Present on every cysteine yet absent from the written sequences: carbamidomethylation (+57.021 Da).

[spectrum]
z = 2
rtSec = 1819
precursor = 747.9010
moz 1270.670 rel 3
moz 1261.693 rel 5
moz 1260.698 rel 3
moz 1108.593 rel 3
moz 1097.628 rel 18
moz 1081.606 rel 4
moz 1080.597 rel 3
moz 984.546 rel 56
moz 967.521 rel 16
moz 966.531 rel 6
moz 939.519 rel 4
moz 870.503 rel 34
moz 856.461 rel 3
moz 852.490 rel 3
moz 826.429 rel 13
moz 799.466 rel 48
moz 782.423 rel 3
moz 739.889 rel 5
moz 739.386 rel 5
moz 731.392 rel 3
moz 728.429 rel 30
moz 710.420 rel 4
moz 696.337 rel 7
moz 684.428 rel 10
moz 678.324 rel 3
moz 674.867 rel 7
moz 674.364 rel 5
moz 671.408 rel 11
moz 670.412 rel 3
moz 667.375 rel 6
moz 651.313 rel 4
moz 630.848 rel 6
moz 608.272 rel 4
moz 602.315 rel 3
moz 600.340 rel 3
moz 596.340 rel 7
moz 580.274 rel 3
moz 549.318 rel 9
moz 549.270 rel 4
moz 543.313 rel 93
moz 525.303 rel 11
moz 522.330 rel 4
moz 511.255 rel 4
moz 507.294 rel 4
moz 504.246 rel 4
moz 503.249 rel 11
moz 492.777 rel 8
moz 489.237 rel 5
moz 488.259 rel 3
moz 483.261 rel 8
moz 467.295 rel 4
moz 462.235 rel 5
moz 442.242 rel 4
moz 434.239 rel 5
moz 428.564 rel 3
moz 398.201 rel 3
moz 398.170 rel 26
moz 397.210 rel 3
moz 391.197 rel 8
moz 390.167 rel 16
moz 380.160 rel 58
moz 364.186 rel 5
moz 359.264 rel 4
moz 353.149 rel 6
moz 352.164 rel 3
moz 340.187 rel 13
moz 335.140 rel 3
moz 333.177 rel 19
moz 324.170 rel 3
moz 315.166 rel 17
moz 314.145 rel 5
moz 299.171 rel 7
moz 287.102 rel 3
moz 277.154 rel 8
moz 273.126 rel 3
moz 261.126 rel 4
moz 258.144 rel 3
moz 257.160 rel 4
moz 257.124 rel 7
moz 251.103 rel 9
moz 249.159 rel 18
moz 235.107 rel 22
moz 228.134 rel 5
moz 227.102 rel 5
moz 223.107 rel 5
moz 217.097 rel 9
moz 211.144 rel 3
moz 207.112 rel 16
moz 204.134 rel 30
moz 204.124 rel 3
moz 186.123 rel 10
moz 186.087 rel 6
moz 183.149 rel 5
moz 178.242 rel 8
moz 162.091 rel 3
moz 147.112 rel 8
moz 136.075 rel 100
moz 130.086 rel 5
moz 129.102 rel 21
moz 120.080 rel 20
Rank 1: FSYLNAAGKPIEGK
Confidence in the match: confident, 99%
Formula: C69H107N17O20
Matched intensity: 82%
Bonds covered: 12 of 13
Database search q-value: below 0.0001
Neutral mass: 1493.787 Da
Residues whose order the peaks leave open: P10-I11
Fragment assignments: 120.08 is F immonium, 129.10 is y1-H2O+, 130.09 is y1-NH3+, 136.08 is Y immonium, 147.11 is y1+, 183.15 is internal PI-CO, 186.09 is internal NA, 186.12 is y2-H2O+, 204.13 is y2+, 207.11 is a2+, 211.14 is internal PI, 217.10 is b2-H2O+, 223.11 is internal SY-CO, 228.13 is internal LN, 235.11 is b2+, 249.16 is internal YL-CO, 251.10 is internal SY, 257.12 is internal NAA, 257.16 is internal AGK, 277.15 is internal YL, 299.17 is internal LNA, 314.15 is internal NAAG, 315.17 is y3-H2O+, 333.18 is y3+, 340.19 is internal PIE, 364.19 is internal SYL, 380.16 is b3-H2O+, 391.20 is internal YLN, 397.21 is internal PIEG, 398.17 is b3+, 462.24 is internal YLNA, 483.26 is a4+, 492.78 is y10++, 511.26 is b4+, 525.30 is y5-H2O+, 543.31 is y5+, 549.32 is y11++, 608.27 is b5-NH3+, 630.85 is y12++, 671.41 is y6+, 674.36 is y13++, 674.87 is y13++ isotope, 678.32 is b6-H2O+, 696.34 is b6+, 710.42 is y7-H2O+, 728.43 is y7+, 739.39 is precursor-NH3++, 739.89 is precursor-NH3++ isotope, 799.47 is y8+, 852.49 is y9-H2O+, 870.50 is y9+, 966.53 is y10-H2O+, 967.52 is y10-NH3+, 984.55 is y10+, 1080.60 is y11-NH3+, 1081.61 is y11-NH3+ isotope, 1097.63 is y11+, 1260.70 is y12+

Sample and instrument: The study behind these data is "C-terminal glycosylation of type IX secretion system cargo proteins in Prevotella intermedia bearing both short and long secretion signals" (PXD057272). The sample was prepared from Prevotella intermedia ATCC 25611 = DSM 20706. Conditions of this sample: strain: ATCC 25611; medium: brain-heart infusion and tryptic soy broth with hemin, vitamin K and cysteine; time: 24 h growth. Protein digestion was performed with trypsin. MS instrument: Orbitrap Fusion Lumos.